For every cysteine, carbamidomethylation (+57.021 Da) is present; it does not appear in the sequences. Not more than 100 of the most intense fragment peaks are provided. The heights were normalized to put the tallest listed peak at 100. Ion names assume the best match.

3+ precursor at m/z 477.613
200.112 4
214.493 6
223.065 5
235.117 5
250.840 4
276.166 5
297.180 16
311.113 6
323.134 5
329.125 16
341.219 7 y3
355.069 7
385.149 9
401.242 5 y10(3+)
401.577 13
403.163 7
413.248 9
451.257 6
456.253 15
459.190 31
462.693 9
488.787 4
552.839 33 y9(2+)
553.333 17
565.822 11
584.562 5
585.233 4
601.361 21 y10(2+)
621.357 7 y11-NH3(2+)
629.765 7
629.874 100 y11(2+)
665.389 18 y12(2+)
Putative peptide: TAGPPK[Lactyl]RPGRPPK
Certainty: very low, 30%
Other contenders: none of these (moderate, 70%)

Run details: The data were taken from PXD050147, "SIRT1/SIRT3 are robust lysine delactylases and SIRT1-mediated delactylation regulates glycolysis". Sample organism: Homo sapiens. Conditions of this sample: strain: HepG2; material: cells; health: hepatoblastoma; genotype: SIRT1 knockout; extract: lysine lactylation peptide enrichment (pan anti-Kla). Proteolysis: trypsin. Acquisition details: instrument Q Exactive HF, fragmentation HCD.